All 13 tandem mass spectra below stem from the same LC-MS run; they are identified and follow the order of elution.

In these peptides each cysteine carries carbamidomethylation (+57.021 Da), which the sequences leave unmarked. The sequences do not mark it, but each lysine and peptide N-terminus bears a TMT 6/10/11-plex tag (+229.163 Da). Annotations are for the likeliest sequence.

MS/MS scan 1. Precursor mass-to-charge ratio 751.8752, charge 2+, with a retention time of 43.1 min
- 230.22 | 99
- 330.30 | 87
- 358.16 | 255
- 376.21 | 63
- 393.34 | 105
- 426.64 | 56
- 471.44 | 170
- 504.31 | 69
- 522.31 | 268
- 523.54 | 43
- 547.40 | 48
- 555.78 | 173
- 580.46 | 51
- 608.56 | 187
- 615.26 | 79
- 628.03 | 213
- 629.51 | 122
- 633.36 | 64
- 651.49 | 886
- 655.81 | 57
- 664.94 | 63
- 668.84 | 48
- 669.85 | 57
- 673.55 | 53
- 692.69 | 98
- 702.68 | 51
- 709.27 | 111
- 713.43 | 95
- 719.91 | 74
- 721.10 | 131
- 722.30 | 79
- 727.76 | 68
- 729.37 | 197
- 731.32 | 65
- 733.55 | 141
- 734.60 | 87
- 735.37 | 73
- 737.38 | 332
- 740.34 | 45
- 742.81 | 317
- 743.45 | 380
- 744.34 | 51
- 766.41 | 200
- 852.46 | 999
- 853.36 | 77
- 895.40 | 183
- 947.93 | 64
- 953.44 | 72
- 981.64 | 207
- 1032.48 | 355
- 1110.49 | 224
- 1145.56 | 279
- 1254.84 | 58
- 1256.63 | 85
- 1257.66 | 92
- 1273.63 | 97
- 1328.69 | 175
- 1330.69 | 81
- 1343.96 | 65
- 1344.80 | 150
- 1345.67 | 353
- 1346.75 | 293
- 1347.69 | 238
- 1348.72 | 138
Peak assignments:
393.34 → y3 +FAR
522.31 → y4 +E
651.49 → y5 +E
766.41 → y6 +D
895.40 → y7 +E
1032.48 → y8 +H
1145.56 → y9 +L
358.16 → b1 +Q
471.44 → b2 +L
608.56 → b3 +H
737.38 → b4 +E
852.46 → b5 +D
981.64 → b6 +E
1110.49 → b7 +E
555.78 → b7++
1257.66 → b8 +F
629.51 → b8++
1328.69 → b9 +A
664.94 → b9++
376.21 → y3-NH3
504.31 → y4-H2O
633.36 → y5-H2O
330.30 → a1
580.46 → a3
953.44 → a6
742.81 → precursor-H2O++
853.36 → b5 isotope
Peptide: QLHEDEEFAR
ID confidence: 99%
Calculated mass: 1501.7364 Da; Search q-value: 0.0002; Neutral mass: 1501.736 Da

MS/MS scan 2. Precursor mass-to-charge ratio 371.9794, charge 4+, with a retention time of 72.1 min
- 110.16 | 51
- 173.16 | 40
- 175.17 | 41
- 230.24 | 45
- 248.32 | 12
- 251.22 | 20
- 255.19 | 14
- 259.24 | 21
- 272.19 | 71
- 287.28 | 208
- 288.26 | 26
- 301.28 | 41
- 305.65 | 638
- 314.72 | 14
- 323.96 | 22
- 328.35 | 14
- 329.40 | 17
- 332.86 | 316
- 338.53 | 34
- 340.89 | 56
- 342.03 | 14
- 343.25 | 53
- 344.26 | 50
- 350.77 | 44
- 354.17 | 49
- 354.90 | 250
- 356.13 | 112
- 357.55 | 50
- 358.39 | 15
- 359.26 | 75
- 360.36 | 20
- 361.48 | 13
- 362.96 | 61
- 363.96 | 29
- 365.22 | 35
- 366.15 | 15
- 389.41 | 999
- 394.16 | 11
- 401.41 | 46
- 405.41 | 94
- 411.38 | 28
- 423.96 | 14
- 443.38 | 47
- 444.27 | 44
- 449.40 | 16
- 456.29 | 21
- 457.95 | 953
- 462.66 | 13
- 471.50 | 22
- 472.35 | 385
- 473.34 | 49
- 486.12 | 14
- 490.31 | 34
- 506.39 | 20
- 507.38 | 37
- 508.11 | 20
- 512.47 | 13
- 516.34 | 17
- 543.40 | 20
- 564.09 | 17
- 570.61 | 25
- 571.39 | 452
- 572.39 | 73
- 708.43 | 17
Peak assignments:
175.17 → y1 +R
359.26 → y3 +AL
472.35 → y4 +I
365.22 → y7++ +SGL
343.25 → b1 +L
443.38 → a2
360.36 → y3 isotope
473.34 → y4 isotope
Peptide: LQAVDSGLIALR
ID confidence: 95%
Calculated mass: 1483.8925 Da; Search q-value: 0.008; Neutral mass: 1483.888 Da

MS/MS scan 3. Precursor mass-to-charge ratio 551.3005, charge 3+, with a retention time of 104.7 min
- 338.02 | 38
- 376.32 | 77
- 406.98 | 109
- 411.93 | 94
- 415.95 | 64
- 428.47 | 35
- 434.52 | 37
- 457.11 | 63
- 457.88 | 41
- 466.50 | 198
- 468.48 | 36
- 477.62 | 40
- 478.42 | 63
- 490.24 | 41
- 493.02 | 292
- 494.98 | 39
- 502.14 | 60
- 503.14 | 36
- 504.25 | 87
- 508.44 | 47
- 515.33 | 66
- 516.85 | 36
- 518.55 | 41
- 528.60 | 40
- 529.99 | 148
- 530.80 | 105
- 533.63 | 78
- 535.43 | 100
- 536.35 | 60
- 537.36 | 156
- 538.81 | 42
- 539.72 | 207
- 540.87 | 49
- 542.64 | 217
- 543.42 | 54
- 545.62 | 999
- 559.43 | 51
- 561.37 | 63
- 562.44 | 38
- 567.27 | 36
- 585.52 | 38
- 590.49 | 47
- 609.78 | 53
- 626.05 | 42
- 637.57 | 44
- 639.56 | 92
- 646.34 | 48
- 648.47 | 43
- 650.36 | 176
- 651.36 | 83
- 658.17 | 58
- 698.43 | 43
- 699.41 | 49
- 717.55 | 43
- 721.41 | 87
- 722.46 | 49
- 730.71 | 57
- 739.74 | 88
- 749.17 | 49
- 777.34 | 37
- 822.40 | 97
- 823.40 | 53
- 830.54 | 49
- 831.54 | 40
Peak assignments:
535.43 → y4
650.36 → y5 +D
721.41 → y6 +A
822.40 → y7 +T
411.93 → y7++
717.55 → b5
830.54 → b6 +L
466.50 → b7++ +T
639.56 → b10++ +ADC
739.74 → b12++ +SL
406.98 → b6-H2O++
493.02 → b8-H2O++
545.62 → precursor-H2O+++
651.36 → y5 isotope
722.46 → y6 isotope
823.40 → y7 isotope
Peptide: LLSSSLTADCSLR
ID confidence: 99%
Calculated mass: 1650.8814 Da; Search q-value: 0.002; Neutral mass: 1650.880 Da

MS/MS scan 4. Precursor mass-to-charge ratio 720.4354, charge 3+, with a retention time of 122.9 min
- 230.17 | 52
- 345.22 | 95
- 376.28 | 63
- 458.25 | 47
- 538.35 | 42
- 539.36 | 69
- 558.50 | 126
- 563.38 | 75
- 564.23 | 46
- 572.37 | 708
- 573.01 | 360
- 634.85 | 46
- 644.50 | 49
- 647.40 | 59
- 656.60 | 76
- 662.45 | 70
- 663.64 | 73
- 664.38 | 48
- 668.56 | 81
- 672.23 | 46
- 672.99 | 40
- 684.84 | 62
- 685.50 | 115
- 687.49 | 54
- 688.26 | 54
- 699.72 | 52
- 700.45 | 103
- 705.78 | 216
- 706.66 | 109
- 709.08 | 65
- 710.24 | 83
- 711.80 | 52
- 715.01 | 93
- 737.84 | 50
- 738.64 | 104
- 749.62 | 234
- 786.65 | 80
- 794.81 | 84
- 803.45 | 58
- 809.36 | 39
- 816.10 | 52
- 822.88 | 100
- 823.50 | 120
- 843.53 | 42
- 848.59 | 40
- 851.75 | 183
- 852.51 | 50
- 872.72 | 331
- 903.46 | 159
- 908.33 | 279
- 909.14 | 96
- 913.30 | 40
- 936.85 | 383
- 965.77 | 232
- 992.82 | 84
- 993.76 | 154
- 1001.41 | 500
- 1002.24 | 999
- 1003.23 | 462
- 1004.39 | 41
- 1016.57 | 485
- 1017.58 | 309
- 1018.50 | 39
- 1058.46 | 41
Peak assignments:
662.45 → y5
848.59 → y7 +SV
1016.57 → y9 +PA
687.49 → y10++ +K
794.81 → y12++ +IT
851.75 → y13++ +N
908.33 → y14++ +I
345.22 → b1 +D
458.25 → b2 +I
572.37 → b3 +N
685.50 → b4 +I
786.65 → b5 +T
656.60 → b8++ +KPA
749.62 → b10++ +SV
822.88 → b11++ +F
872.72 → b12++ +V
936.85 → b13++ +Q
644.50 → y5-H2O
1017.58 → y9 isotope
Peptide: DINITKPASVFVQLR
ID confidence: 99%
Calculated mass: 2158.2880 Da; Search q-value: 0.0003; Neutral mass: 2158.284 Da

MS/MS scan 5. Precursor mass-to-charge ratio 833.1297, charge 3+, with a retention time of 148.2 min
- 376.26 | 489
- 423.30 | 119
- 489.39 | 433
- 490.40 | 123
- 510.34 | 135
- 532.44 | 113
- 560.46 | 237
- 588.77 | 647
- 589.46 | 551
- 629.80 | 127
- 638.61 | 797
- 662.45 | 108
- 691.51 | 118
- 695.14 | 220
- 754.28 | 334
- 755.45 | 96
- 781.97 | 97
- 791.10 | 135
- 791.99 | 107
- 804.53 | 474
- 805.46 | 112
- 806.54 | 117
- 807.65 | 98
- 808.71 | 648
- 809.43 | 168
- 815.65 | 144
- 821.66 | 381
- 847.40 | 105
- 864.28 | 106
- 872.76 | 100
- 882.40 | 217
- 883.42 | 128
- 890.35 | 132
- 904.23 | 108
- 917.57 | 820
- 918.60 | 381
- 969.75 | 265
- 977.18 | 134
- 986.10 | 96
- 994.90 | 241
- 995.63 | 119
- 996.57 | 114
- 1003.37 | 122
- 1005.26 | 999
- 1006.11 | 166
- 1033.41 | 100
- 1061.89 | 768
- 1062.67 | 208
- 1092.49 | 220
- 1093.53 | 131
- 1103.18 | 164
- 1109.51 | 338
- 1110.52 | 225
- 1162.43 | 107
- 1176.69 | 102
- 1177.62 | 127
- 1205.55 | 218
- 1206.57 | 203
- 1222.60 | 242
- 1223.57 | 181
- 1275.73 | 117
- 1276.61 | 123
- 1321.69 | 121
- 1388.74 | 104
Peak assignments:
376.26 → y1 +K
489.39 → y2 +L
560.46 → y3 +A
691.51 → y4 +M
806.54 → y5 +D
791.10 → y12++
847.40 → y13++ +L
804.53 → b5
917.57 → b6 +L
1177.62 → b8 +PY
589.46 → b8++
904.23 → b14++
969.75 → b15++ +M
1005.26 → b16++ +A
1061.89 → b17++ +L
490.40 → y2 isotope
805.46 → b5 isotope
918.60 → b6 isotope
Peptide: FQSLVLPYLQSDADMALK
ID confidence: 99%
Calculated mass: 2496.3704 Da; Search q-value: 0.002; Neutral mass: 2496.367 Da

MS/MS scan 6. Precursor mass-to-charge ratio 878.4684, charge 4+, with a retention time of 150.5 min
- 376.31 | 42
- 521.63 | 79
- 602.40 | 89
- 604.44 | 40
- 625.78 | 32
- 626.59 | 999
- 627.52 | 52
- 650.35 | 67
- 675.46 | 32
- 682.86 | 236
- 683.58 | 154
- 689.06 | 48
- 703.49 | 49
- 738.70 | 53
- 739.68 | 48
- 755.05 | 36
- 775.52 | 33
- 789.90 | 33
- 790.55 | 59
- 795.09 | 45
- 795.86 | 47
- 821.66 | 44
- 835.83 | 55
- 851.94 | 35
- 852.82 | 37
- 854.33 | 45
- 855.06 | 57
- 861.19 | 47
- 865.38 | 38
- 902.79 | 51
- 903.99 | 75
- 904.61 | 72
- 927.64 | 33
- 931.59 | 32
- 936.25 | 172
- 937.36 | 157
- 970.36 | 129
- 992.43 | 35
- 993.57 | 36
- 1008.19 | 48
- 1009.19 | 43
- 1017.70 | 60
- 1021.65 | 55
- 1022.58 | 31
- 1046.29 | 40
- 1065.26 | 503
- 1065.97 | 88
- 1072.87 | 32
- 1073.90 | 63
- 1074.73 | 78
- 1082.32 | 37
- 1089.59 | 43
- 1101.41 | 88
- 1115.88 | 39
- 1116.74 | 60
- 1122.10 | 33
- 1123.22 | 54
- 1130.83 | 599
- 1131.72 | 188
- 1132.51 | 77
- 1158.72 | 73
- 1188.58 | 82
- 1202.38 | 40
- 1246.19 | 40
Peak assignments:
376.31 → y1 +K
602.40 → y3 +PE
626.59 → y9++
682.86 → y10++ +I
936.25 → y14++
1101.41 → y17++ +GCI
1158.72 → y18++ +D
1021.65 → b7
1130.83 → b18++
1065.26 → b17-H2O++
1022.58 → b7 isotope
Peptide: FISLMSLSSDGCIYETLIPIRPADPEK
ID confidence: 99%
Calculated mass: 3509.8556 Da; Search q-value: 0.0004; Neutral mass: 3509.844 Da

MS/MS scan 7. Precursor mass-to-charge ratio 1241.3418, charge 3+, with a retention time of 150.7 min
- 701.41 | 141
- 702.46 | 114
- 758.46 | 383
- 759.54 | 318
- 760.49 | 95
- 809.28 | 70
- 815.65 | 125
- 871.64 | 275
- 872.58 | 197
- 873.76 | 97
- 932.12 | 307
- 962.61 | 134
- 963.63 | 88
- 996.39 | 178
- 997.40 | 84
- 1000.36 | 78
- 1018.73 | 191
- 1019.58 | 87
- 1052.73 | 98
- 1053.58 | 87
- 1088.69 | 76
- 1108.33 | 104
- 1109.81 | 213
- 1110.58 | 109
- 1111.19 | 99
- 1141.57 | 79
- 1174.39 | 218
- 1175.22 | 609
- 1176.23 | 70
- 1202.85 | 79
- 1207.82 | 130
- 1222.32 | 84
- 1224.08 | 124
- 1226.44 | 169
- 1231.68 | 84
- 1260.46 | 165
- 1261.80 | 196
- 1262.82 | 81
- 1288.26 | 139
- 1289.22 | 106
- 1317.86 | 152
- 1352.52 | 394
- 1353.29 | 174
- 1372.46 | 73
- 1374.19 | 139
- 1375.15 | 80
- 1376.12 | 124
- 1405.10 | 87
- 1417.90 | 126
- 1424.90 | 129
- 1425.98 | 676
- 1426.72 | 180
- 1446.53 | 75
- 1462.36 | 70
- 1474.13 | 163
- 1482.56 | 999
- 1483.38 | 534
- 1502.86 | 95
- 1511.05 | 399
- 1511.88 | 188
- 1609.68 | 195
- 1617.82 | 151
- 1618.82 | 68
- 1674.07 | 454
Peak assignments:
1088.69 → y8
809.28 → b10++
1000.36 → b14++
1202.85 → b18++
1317.86 → b20++ +MV
1424.90 → b22++ +DV
1674.07 → b27++ or b11
Peptide: QESKDVEENVGLIVYNGAMVDVGSLLQK
ID confidence: 90%
Calculated mass: 3721.0217 Da; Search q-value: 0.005; Neutral mass: 3721.004 Da

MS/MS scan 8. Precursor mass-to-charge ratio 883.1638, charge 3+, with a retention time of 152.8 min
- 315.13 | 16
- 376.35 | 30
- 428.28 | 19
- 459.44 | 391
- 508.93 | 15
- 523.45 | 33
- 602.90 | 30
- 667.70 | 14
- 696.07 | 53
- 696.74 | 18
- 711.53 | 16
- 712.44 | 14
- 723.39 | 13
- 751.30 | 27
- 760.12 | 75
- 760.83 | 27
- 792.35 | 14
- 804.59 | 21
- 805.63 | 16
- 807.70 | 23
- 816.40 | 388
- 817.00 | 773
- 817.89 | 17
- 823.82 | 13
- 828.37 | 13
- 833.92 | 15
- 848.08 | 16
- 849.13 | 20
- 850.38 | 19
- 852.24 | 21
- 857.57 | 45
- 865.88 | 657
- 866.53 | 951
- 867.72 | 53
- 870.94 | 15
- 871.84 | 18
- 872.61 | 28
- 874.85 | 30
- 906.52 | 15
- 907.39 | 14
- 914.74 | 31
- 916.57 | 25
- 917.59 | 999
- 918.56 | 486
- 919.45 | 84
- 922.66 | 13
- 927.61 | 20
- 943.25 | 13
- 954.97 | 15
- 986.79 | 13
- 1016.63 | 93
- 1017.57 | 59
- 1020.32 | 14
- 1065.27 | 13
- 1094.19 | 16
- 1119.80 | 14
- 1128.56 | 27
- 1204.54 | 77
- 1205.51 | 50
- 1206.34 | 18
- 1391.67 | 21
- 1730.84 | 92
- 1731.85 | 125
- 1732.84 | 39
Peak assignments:
376.35 → y1 +K
523.45 → y2 +F
917.59 → y6
459.44 → y6++
1016.63 → y7 +V
804.59 → b6
1204.54 → b10
602.90 → b10++
696.07 → b11++ +W
760.12 → b12++ +Q
816.40 → b13++ +L
1730.84 → b14 +V
865.88 → b14++
914.74 → b15++ +P
918.56 → y6 isotope
1017.57 → y7 isotope
1205.51 → b10 isotope
Peptide: TTDSGLTEGIWQLVPPSLFK
ID confidence: 90%
Calculated mass: 2646.4674 Da; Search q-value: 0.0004; Neutral mass: 2646.470 Da

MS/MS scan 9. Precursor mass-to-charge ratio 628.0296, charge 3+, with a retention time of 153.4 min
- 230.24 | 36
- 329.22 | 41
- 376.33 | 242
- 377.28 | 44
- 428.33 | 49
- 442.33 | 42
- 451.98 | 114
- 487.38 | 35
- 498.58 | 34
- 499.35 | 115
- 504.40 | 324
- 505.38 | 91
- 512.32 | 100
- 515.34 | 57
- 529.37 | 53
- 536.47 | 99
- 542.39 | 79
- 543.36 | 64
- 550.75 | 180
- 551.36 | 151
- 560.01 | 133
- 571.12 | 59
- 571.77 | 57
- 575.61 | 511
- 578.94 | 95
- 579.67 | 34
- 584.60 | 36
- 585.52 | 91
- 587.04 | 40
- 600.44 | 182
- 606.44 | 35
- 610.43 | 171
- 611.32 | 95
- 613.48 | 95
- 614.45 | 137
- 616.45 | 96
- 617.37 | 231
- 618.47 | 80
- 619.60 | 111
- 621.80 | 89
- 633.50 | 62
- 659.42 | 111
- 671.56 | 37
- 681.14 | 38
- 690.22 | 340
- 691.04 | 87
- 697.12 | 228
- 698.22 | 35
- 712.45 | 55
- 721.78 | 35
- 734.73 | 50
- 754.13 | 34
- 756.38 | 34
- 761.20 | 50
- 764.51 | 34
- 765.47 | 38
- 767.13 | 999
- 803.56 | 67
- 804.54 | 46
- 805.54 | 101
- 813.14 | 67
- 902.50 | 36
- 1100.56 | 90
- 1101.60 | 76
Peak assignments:
376.33 → y1 +K
504.40 → y2 +Q
617.37 → y3 +L
764.51 → y4 +F
803.56 → b5
902.50 → b6 +V
451.98 → b6++
560.01 → b8++ +DT
633.50 → b9++ +F
690.22 → b10++ +L
754.13 → b11++ +Q
487.38 → y2-NH3
600.44 → y3-NH3
1100.56 → b8-H2O
550.75 → b8-H2O++
428.33 → a2
377.28 → y1 isotope
505.38 → y2 isotope
618.47 → y3 isotope
1101.60 → b8-H2O isotope
Peptide: LLDTMVDTFLQK
ID confidence: 99%
Calculated mass: 1881.0687 Da; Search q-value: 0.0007; Neutral mass: 1881.067 Da

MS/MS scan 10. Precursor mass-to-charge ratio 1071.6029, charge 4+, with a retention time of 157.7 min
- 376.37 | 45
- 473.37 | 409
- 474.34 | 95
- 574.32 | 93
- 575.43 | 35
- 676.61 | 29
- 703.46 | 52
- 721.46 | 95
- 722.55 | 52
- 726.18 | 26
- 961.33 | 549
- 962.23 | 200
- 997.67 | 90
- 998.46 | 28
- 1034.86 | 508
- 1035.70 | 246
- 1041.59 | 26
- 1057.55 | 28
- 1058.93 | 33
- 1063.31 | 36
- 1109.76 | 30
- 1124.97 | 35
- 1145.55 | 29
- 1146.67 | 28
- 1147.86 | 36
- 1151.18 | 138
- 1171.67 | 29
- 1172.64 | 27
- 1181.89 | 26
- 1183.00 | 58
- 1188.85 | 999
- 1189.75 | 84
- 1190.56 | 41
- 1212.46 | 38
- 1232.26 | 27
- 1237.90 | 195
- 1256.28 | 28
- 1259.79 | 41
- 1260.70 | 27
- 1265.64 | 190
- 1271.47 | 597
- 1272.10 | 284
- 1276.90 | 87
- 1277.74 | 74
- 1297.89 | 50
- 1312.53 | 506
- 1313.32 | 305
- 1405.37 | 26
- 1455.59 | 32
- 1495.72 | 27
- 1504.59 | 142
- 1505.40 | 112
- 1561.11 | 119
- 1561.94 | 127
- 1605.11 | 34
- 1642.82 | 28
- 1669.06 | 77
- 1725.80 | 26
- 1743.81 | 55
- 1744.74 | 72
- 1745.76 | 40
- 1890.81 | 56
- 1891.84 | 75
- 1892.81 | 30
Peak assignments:
376.37 → y1 +K
473.37 → y2 +P
574.32 → y3 +T
721.46 → y4 +F
961.33 → b13++
1034.86 → b14++ +F
1147.86 → b16++ +PE
1212.46 → b17++ +E
1312.53 → b19++ +EA
1504.59 → b23++
1561.11 → b24++ +L
1725.80 → b27++ +SQN
703.46 → y4-H2O
1259.79 → y9-NH3
1109.76 → a8
1276.90 → y9 or b18++
474.34 → y2 isotope
575.43 → y3 isotope
722.55 → y4 isotope
1260.70 → y9-NH3 isotope
Peptide: NPILWNVADVVIKFPEEEAPSTVLSQNLFTPK
ID confidence: 90%
Calculated mass: 4282.3862 Da; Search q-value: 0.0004; Neutral mass: 4282.382 Da

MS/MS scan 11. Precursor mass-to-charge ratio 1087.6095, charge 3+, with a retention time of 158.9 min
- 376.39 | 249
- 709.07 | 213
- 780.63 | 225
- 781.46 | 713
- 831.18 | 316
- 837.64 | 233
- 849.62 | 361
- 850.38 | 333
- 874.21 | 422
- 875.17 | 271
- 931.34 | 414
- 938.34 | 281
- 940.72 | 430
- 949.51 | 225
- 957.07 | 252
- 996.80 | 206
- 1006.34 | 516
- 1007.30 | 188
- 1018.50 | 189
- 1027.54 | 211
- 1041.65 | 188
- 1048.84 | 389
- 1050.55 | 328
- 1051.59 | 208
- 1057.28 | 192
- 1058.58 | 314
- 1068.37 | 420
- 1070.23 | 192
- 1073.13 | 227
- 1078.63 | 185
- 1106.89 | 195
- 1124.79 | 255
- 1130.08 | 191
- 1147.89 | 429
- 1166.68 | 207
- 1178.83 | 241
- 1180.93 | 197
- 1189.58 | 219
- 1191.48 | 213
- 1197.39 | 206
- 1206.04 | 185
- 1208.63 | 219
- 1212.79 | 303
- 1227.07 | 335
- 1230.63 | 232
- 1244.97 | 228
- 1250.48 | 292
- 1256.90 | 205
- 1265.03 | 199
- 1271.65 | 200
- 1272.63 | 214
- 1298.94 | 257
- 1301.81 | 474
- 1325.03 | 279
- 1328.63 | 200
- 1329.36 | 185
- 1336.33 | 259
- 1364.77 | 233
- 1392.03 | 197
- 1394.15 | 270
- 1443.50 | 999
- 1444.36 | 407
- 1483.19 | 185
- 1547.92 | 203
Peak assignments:
376.39 → y1 +K
949.51 → y6
1050.55 → y7 +T
1250.48 → y9 +AE
874.21 → y14++
709.07 → b9++
849.62 → b12++ +PAL
1006.34 → b15++ +SLI
1041.65 → b16++ +A
1206.04 → b19++ +ETV
1394.15 → b22++ +EDM
1443.50 → b23++ +V
940.72 → b14-H2O++
1147.89 → b18-H2O++
1328.63 → b21++ or y23-H2O++
1051.59 → y7 isotope
Peptide: KAETIQADTPALSLIAETVEDMVK
ID confidence: 99%
Calculated mass: 3259.8194 Da; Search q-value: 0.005; Neutral mass: 3259.807 Da

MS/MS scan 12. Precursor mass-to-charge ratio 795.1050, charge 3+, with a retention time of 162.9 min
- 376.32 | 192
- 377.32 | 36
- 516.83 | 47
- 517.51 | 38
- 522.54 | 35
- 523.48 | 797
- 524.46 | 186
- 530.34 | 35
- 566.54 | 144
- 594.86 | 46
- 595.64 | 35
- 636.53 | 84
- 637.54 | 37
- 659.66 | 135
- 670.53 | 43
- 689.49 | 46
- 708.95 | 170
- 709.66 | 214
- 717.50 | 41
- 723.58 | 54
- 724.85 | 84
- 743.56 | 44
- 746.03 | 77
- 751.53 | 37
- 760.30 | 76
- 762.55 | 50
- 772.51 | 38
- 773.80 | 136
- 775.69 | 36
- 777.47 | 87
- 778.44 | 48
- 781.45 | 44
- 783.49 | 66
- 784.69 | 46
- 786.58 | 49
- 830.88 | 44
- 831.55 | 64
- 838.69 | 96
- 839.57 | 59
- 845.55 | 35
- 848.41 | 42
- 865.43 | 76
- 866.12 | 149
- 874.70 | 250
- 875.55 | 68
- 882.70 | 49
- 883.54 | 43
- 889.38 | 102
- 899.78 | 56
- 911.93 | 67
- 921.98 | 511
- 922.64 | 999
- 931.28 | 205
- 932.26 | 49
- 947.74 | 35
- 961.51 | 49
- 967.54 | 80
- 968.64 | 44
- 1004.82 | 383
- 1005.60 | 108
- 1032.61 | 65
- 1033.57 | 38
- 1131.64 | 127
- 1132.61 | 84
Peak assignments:
376.32 → y1 +K
523.48 → y2 +F
636.53 → y3 +I
723.58 → y4 +S
838.69 → y5 +D
967.54 → y6 +E
717.50 → b4
848.41 → b5 +M
961.51 → b6 +L
1032.61 → b7 +A
1131.64 → b8 +V
566.54 → b8++
659.66 → b10++ +GE
708.95 → b11++ +V
773.80 → b12++ +E
874.70 → b14++ +DS
931.28 → b15++ +I
1004.82 → b16++ +F
921.98 → b15-H2O++
377.32 → y1 isotope
524.46 → y2 isotope
637.54 → y3 isotope
839.57 → y5 isotope
968.64 → y6 isotope
1033.57 → b7 isotope
1132.61 → b8 isotope
Peptide: VQM[Oxidation]IMLAVGEVEDSIFK
ID confidence: 90%
Other possibilities: VQMIM[Oxidation]LAVGEVEDSIFK 10%
The doubt is over which residue is modified.
Calculated mass: 2382.2944 Da; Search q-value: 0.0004; Neutral mass: 2382.293 Da

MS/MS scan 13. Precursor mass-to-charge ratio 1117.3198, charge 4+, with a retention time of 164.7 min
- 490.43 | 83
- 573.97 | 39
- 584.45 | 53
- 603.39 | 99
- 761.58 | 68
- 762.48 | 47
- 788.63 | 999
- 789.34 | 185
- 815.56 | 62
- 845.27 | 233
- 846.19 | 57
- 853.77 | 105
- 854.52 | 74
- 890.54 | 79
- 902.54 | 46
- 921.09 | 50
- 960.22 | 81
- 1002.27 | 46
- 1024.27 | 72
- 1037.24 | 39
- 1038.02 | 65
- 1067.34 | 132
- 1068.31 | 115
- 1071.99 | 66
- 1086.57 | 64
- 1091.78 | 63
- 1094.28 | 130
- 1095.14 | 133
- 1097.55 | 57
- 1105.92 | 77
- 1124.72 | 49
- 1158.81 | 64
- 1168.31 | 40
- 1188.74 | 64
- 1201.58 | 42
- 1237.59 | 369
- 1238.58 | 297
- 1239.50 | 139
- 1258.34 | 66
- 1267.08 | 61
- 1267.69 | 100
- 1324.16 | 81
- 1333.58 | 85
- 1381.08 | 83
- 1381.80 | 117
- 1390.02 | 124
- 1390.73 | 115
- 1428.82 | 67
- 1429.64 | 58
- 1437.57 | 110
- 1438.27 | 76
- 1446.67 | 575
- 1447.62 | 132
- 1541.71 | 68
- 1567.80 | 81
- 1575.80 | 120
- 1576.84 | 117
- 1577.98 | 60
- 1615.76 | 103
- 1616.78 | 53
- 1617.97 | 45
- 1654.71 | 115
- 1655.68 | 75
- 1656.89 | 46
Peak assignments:
490.43 → y2 +NK
603.39 → y3 +L
761.58 → y5 +SA
890.54 → y6 +E
1575.80 → y12
788.63 → y12++
845.27 → y13++ +I
1067.34 → y17++
1237.59 → b8
1333.58 → b22++
1390.02 → b23++ +L
1446.67 → b24++ +I
1086.57 → y8-H2O
1201.58 → y9-NH3
1094.28 → b18-H2O++
1324.16 → y22++ or b22-H2O++
1381.08 → y23++ or b23-H2O++
1615.76 → y28++ or b27-H2O++
1576.84 → y12 isotope
Peptide: FPDFLDCLPGTNVDLGTLESEDLIPLFNDVESALNK
ID confidence: 90%
Calculated mass: 4465.2656 Da; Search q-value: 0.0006; Neutral mass: 4465.250 Da

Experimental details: Biological source: Homo sapiens. The peptides result from digestion with trypsin. Fragmentation was carried out by CID, with Orbitrap Fusion Lumos as the instrument. MS2 resolution: low (0.5 m/z tolerance).